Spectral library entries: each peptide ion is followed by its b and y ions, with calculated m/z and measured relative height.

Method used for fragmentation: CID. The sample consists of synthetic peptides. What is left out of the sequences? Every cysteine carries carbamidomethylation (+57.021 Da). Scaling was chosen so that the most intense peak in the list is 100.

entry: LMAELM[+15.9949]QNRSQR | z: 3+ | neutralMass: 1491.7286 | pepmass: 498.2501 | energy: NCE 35
152.092 : 1 [y_2²⁺]
175.119 : 1 [y_1]
245.132 : 13 [b_2]
273.659 : 1 [y_4²⁺]
303.178 : 1 [y_2]
316.169 : 2 [b_3]
330.680 : 1 [y_5²⁺]
390.210 : 1 [y_3]
394.710 : 1 [y_6²⁺]
445.212 : 2 [b_4]
468.227 : 4 [y_7²⁺]
524.769 : 7 [y_8²⁺]
546.311 : 1 [y_4]
552.270 : 1 [b_9²⁺]
589.291 : 13 [y_9²⁺]
624.809 : 100 [y_10²⁺]
660.354 : 1 [y_5]
690.330 : 18 [y_11²⁺]
705.331 : 1 [b_6]
788.412 : 1 [y_6]
833.390 : 1 [b_7]
947.432 : 1 [b_8]
$$$$

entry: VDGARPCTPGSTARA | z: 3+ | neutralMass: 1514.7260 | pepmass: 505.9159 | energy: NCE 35
159.100 : 1 [y_3²⁺]
209.624 : 1 [y_4²⁺]
215.103 : 9 [b_2]
246.156 : 1 [y_2]
250.135 : 1 [b_5²⁺]
253.140 : 1 [y_5²⁺]
272.124 : 1 [b_3]
317.193 : 2 [y_3]
330.177 : 61 [y_7²⁺]
343.161 : 1 [b_4]
378.677 : 1 [b_7²⁺]
380.701 : 4 [y_8²⁺]
418.241 : 4 [y_4]
429.200 : 23 [b_8²⁺]
460.716 : 1 [y_9²⁺]
477.727 : 4 [b_9²⁺]
499.262 : 11 [b_5]
549.753 : 3 [b_11²⁺]
562.294 : 8 [y_6]
587.293 : 8 [y_11²⁺]
596.315 : 1 [b_6]
600.277 : 1 [b_12²⁺]
622.812 : 4 [y_12²⁺]
635.796 : 1 [b_13²⁺]
651.323 : 100 [y_13²⁺]
659.347 : 35 [y_7]
708.836 : 48 [y_14²⁺]
713.846 : 3 [b_14²⁺]
756.346 : 1 [b_7]
760.395 : 1 [y_8]
857.393 : 15 [b_8]
920.425 : 1 [y_9]
1011.468 : 1 [b_10]
1017.478 : 1 [y_10]
1098.500 : 1 [b_11]
$$$$

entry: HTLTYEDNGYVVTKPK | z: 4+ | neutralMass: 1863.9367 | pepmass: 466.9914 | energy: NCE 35
147.113 : 1 [y_1]
158.441 : 2 [y_4³⁺]
176.603 : 1 [b_3²⁺]
191.464 : 1 [y_5³⁺]
227.126 : 7 [b_4²⁺]
237.158 : 1 [y_4²⁺]
239.114 : 2 [b_2]
244.166 : 1 [y_2]
278.841 : 1 [y_7³⁺]
286.692 : 3 [y_5²⁺]
308.658 : 4 [b_5²⁺]
335.862 : 5 [y_9³⁺]
336.226 : 5 [y_6²⁺]
352.198 : 6 [b_3]
372.261 : 1 [y_3]
373.179 : 22 [b_6²⁺]
374.205 : 15 [y_10³⁺]
417.219 : 17 [y_11³⁺]
417.758 : 7 [y_7²⁺]
430.693 : 7 [b_7²⁺]
446.269 : 23 [y_8²⁺]
453.246 : 37 [b_4]
471.573 : 1 [y_12³⁺]
473.308 : 2 [y_4]
487.714 : 3 [b_8²⁺]
503.290 : 28 [y_9²⁺]
505.256 : 2 [y_13³⁺]
516.225 : 3 [b_9²⁺]
542.951 : 1 [y_14³⁺]
560.803 : 100 [y_10²⁺]
572.377 : 5 [y_5]
573.618 : 2 [b_15³⁺]
597.757 : 1 [b_10²⁺]
616.309 : 58 [b_5]
625.325 : 77 [y_11²⁺]
647.291 : 1 [b_11²⁺]
671.445 : 2 [y_6]
696.825 : 1 [b_12²⁺]
706.856 : 22 [y_12²⁺]
745.352 : 7 [b_6]
747.349 : 1 [b_13²⁺]
757.380 : 1 [y_13²⁺]
811.396 : 1 [b_14²⁺]
834.508 : 1 [y_7]
860.378 : 2 [b_7]
891.530 : 1 [y_8]
1031.443 : 1 [b_9]
1194.506 : 1 [b_10]
$$$$

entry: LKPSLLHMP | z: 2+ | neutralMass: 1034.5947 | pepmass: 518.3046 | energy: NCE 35
242.186 : 21 [b_2]
247.111 : 2 [y_2]
270.181 : 1 [b_5²⁺]
326.723 : 1 [b_6²⁺]
339.239 : 1 [b_3]
349.189 : 1 [y_6²⁺]
384.170 : 1 [y_3]
395.253 : 2 [b_7²⁺]
397.715 : 8 [y_7²⁺]
426.271 : 1 [b_4]
460.773 : 18 [b_8²⁺]
461.763 : 2 [y_8²⁺]
497.254 : 2 [y_4]
539.355 : 1 [b_5]
610.338 : 1 [y_5]
652.439 : 1 [b_6]
697.370 : 1 [y_6]
789.498 : 4 [b_7]
794.423 : 100 [y_7]
920.539 : 8 [b_8]
922.518 : 1 [y_8]
$$$$

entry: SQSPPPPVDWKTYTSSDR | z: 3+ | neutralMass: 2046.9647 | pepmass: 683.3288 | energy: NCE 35
216.098 : 7 [b_2]
283.132 : 1 [y_5²⁺]
290.146 : 1 [y_2]
303.130 : 5 [b_3]
364.664 : 1 [y_6²⁺]
377.178 : 1 [y_3]
400.183 : 1 [b_4]
464.210 : 1 [y_4]
479.235 : 1 [y_8²⁺]
497.235 : 1 [b_5]
565.258 : 1 [y_5]
572.275 : 5 [y_9²⁺]
594.288 : 2 [b_6]
610.309 : 1 [b_11²⁺]
629.789 : 1 [y_10²⁺]
660.833 : 1 [b_12²⁺]
679.323 : 1 [y_11²⁺]
691.341 : 1 [b_7]
727.849 : 1 [y_12²⁺]
728.321 : 1 [y_6]
742.364 : 1 [b_13²⁺]
776.376 : 9 [y_13²⁺]
790.409 : 1 [b_8]
792.888 : 1 [b_14²⁺]
824.902 : 13 [y_14²⁺]
829.369 : 1 [y_7]
836.404 : 1 [b_15²⁺]
873.428 : 97 [y_15²⁺]
879.920 : 1 [b_16²⁺]
905.436 : 1 [b_9]
916.944 : 100 [y_16²⁺]
937.434 : 1 [b_17²⁺]
957.464 : 1 [y_8]
1091.516 : 1 [b_10]
1143.543 : 1 [y_9]
1219.611 : 1 [b_11]
1357.638 : 1 [y_11]
1551.744 : 1 [y_13]
$$$$

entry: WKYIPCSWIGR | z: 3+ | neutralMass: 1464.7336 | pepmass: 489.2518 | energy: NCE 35
158.094 : 1 [b_2²⁺]
173.116 : 1 [y_3²⁺]
175.119 : 2 [y_1]
232.140 : 18 [y_2]
266.156 : 6 [y_4²⁺]
296.168 : 1 [b_4²⁺]
309.672 : 10 [y_5²⁺]
315.182 : 3 [b_2]
344.694 : 6 [b_5²⁺]
345.224 : 49 [y_3]
424.710 : 49 [b_6²⁺]
438.213 : 100 [y_7²⁺]
468.226 : 26 [b_7²⁺]
494.755 : 1 [y_8²⁺]
531.304 : 37 [y_4]
561.266 : 24 [b_8²⁺]
576.287 : 5 [y_9²⁺]
591.329 : 52 [b_4]
617.807 : 9 [b_9²⁺]
618.336 : 74 [y_5]
640.334 : 8 [y_10²⁺]
646.318 : 6 [b_10²⁺]
688.382 : 2 [b_5]
778.366 : 5 [y_6]
848.412 : 8 [b_6]
875.419 : 2 [y_7]
935.444 : 4 [b_7]
1121.524 : 1 [b_8]
$$$$